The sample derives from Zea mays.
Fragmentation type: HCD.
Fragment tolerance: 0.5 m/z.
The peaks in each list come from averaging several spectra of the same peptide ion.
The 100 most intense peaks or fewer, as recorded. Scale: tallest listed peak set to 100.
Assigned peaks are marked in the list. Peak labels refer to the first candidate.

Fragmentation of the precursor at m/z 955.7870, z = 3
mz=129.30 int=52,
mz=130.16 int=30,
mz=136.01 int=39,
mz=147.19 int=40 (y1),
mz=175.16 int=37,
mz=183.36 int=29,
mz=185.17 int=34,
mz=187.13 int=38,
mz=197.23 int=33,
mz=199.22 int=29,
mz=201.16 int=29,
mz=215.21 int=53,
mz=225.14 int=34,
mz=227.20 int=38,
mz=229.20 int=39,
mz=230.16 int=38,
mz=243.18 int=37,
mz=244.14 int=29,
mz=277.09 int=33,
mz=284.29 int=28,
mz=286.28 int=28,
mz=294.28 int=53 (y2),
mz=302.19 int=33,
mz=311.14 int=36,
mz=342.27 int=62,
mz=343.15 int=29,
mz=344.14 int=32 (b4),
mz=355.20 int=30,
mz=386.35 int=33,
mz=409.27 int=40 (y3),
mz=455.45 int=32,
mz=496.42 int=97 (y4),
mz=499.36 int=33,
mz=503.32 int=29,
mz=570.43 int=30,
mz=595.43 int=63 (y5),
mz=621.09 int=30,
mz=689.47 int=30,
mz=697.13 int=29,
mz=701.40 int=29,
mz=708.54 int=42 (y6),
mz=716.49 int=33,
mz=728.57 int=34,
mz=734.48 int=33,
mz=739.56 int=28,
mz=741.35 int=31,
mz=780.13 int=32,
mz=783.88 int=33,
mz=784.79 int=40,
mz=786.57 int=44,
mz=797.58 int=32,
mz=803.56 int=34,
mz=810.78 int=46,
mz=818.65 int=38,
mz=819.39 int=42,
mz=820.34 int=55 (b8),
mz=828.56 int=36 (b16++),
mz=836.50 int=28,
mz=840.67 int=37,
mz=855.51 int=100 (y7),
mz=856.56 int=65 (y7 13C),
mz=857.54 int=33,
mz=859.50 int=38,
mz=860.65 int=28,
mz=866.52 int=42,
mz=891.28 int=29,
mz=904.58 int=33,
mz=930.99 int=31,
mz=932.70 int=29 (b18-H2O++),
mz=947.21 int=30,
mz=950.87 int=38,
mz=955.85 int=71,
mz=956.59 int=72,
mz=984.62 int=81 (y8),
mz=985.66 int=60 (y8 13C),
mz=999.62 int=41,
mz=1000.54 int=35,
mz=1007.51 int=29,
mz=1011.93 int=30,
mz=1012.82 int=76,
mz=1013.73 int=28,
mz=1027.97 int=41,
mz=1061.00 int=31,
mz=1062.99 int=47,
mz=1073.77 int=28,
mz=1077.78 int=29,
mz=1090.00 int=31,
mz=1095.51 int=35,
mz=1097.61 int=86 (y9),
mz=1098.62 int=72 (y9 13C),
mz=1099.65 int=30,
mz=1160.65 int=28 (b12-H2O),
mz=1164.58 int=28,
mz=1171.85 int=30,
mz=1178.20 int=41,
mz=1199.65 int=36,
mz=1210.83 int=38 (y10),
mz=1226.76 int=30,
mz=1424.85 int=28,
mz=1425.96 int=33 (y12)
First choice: ATNGDTFLGGEDFDNTLLEFLVSDFK
Assignment confidence: 0.99
Modified residues: none | Order taken from the database: A1-G4, D5-L8, G9-D14, N15-T16